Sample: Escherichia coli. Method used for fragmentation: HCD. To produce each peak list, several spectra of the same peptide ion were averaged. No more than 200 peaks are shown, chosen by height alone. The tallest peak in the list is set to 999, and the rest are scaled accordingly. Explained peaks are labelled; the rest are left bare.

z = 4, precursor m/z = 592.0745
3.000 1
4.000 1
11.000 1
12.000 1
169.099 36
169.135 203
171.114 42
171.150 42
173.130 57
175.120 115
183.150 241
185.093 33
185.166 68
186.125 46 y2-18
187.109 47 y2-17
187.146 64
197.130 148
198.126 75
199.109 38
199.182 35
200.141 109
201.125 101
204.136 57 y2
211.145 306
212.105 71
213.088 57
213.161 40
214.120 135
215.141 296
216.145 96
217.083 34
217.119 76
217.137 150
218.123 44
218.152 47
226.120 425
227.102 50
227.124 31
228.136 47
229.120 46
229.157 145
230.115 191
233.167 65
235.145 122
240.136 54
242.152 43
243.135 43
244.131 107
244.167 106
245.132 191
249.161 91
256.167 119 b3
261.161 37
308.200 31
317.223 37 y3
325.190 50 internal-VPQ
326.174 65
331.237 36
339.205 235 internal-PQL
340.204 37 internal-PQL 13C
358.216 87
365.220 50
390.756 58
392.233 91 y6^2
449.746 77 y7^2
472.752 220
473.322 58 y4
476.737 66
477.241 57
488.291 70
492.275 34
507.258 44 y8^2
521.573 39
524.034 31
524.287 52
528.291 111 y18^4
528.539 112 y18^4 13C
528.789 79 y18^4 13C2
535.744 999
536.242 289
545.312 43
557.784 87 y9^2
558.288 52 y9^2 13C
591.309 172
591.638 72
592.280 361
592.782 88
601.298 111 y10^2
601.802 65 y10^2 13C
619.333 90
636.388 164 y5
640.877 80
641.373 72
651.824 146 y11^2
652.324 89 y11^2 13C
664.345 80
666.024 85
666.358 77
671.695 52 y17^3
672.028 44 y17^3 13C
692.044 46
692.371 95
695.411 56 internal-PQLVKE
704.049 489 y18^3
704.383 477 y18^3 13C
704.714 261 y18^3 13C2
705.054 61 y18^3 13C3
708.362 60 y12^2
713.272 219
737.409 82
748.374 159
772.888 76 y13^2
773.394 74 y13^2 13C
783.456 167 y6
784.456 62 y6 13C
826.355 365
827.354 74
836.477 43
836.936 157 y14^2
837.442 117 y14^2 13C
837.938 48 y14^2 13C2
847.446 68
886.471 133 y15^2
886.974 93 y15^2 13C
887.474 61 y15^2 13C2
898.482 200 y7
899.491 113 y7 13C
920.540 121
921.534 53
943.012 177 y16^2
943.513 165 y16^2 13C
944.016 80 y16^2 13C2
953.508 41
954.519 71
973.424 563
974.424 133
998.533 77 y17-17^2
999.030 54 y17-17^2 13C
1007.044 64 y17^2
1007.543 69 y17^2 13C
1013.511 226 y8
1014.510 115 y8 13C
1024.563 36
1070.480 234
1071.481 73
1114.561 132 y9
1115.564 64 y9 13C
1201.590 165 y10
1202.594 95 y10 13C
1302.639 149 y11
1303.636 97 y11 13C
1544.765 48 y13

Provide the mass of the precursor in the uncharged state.
M = (m/z − 1.00728) × 4 = 2364.269 Da.

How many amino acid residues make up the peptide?
Its length is 21 residues.

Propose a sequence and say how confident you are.
GVVPQLVKEITSTDDFYRLGK
Match probability: 99%
Close rivals: none